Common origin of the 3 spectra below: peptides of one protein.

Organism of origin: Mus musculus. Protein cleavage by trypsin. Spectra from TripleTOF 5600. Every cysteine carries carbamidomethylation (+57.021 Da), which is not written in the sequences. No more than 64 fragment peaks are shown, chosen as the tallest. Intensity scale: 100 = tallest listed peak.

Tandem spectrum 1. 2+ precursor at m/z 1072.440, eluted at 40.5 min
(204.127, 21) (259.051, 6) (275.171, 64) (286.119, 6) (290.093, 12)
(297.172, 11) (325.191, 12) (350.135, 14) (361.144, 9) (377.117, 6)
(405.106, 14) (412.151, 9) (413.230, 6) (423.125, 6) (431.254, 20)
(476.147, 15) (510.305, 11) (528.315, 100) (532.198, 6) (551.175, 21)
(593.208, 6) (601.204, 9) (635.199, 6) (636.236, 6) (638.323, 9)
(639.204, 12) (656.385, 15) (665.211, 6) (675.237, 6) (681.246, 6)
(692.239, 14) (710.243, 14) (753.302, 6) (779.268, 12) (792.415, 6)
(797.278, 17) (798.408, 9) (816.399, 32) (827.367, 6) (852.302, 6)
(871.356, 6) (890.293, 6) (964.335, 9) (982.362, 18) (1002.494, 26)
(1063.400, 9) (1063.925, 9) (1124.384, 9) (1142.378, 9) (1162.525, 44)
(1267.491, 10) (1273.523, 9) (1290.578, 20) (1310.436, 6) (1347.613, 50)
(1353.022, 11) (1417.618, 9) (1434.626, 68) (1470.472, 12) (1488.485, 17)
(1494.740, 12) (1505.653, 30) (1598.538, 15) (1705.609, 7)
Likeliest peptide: SFDCEASGQCWCQPGVAGK
How sure: 99%
Could also be: -
Fragment ions:
m/z 275.171: y3
m/z 350.135: b3
m/z 405.106: int(DCE)
m/z 431.254: y5
m/z 476.147: int(DCEA)
m/z 528.315: y6
m/z 532.198: int(GQCW)
m/z 639.204: b5
m/z 656.385: y7
m/z 692.239: b6-18
m/z 710.243: b6
m/z 779.268: b7-18
m/z 797.278: b7
m/z 816.399: y8
m/z 964.335: b9-18
m/z 982.362: b9
m/z 1002.494: y9
m/z 1063.925: precursor-17^2+
m/z 1124.384: b10-18
m/z 1142.378: b10
m/z 1162.525: y10
m/z 1273.523: y11-17
m/z 1290.578: y11
m/z 1310.436: b11-18
m/z 1347.613: y12
m/z 1417.618: y13-17
m/z 1434.626: y13
m/z 1470.472: b12-18
m/z 1488.485: b12
m/z 1505.653: y14
m/z 1598.538: b13-18

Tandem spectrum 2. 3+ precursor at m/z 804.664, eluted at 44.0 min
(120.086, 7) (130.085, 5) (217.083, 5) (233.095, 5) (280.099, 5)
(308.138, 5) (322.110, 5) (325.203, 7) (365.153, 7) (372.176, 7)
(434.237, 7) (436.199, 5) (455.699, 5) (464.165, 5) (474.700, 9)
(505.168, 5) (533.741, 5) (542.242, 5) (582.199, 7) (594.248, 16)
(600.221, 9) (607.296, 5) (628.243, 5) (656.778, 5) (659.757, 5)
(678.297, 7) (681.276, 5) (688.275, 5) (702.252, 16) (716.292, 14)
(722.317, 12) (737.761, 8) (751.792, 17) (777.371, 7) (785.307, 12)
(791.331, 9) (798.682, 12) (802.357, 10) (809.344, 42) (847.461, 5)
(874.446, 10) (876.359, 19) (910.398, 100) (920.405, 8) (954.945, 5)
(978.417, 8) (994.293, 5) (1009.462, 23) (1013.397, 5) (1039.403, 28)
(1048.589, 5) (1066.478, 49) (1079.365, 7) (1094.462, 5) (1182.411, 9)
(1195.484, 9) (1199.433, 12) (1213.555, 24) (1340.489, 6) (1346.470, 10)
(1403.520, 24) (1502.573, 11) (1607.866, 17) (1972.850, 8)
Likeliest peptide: NPLGCSSCYCFGVTSQCSEAK
How sure: 98%
Could also be: -
Fragment ions:
m/z 130.085: y1-17
m/z 217.083: int(SE)
m/z 455.699: y8^2+
m/z 505.168: int(QCSE)
m/z 533.741: y10^2+
m/z 542.242: b5
m/z 594.248: y5
m/z 678.297: y12-18^2+
m/z 716.292: b7
m/z 722.317: y6
m/z 791.331: y7-18
m/z 809.344: y7
m/z 910.398: y8
m/z 1009.462: y9
m/z 1039.403: b9
m/z 1066.478: y10
m/z 1182.411: b10-17
m/z 1199.433: b10
m/z 1213.555: y11
m/z 1346.470: b11
m/z 1403.520: b12
m/z 1502.573: b13

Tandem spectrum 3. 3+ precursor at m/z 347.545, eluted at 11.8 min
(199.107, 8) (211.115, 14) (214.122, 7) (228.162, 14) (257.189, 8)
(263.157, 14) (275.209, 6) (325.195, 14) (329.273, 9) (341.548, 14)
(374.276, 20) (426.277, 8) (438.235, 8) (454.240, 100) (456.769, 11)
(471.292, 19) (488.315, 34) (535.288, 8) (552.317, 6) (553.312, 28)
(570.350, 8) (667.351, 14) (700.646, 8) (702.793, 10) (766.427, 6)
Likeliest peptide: ARPEVNVKK
How sure: 99%
Could also be: -
Fragment ions:
m/z 211.115: b2-17
m/z 275.209: y2
m/z 325.195: b3
m/z 341.548: precursor-18^3+
m/z 374.276: y3
m/z 454.240: b4
m/z 471.292: y4-17
m/z 488.315: y4
m/z 553.312: b5
m/z 570.350: y5-17
m/z 667.351: b6
m/z 766.427: b7

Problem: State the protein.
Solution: Laminin subunit alpha-2 (Lama2, Q60675).